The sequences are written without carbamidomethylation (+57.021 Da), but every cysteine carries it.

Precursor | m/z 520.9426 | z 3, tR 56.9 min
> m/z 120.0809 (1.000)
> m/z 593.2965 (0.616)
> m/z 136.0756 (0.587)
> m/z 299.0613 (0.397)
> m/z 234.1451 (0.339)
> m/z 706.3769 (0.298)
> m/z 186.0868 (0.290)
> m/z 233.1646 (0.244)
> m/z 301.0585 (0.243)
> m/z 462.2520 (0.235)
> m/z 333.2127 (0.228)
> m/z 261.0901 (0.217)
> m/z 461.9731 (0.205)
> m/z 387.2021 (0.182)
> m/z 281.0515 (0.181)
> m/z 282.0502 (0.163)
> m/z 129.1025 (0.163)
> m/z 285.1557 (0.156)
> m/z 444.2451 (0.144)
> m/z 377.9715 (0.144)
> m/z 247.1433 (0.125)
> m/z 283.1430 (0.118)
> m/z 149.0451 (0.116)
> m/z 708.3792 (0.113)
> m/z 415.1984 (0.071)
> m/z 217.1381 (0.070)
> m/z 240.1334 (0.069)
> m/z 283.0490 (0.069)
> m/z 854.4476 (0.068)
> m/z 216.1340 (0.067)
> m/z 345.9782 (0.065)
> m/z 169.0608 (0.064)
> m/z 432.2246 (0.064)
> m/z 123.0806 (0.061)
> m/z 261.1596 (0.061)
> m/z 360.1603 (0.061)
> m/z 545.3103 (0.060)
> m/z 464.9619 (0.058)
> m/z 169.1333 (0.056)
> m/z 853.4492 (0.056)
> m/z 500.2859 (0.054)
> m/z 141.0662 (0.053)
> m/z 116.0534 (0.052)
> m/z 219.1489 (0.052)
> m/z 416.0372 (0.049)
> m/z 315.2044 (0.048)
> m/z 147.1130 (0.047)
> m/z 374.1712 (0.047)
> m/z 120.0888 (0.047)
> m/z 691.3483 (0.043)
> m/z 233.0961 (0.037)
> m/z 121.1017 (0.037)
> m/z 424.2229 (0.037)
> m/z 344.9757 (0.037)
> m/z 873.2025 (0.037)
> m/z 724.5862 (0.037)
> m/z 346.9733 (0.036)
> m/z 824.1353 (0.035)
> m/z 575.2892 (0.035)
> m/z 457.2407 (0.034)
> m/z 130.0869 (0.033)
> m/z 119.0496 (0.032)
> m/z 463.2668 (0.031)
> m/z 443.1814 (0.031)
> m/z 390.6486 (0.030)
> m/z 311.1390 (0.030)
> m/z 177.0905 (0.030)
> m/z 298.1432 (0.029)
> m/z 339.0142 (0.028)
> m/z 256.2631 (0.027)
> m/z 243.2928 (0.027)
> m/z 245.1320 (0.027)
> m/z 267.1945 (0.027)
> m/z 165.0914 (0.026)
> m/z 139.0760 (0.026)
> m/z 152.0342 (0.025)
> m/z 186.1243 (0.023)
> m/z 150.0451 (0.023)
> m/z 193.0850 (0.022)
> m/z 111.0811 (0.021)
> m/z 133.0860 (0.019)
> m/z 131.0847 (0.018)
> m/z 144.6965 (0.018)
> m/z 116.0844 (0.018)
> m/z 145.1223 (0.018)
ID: ANVFIYFIMEVSK
Certainty: 99%
Theoretical neutral mass: 1559.8058 Da
Bond coverage: 11 of 12
Protein: N-acetyllactosaminide beta-1,3-N-acetylglucosaminyltransferase 2 (B3GNT2, Q9NY97)
Position in protein: 17-29
Observed mass: 1559.806 Da
Residues the ladder does not order: A1-N2
Ion assignments: 147.1130 -> y1, 234.1451 -> y2, 333.2127 -> y3, 462.2520 -> y4, 593.2965 -> y5, 706.3769 -> y6, 853.4492 -> y7, 186.0868 -> b2, 285.1557 -> b3, 432.2246 -> b4, 545.3103 -> b5, 708.3792 -> b6, 129.1025 -> y1-H2O, 130.0869 -> y1-NH3, 216.1340 -> y2-H2O, 315.2044 -> y3-H2O, 444.2451 -> y4-H2O, 575.2892 -> y5-H2O, 169.0608 -> b2-NH3, 415.1984 -> b4-NH3, 691.3483 -> b6-NH3, 217.1381 -> internal IM-CO, 219.1489 -> internal VF-CO, 233.0961 -> internal ME-CO, 233.1646 -> internal FI-CO, 245.1320 -> internal IM, 247.1433 -> internal VF, 261.0901 -> internal ME, 261.1596 -> internal FI, 283.1430 -> internal YF-CO, 311.1390 -> internal YF, 360.1603 -> internal MEV, 424.2229 -> internal FIY, 120.0809 -> imm(F), 136.0756 -> imm(Y)

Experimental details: Species of origin: Homo sapiens. The fragments were produced by HCD.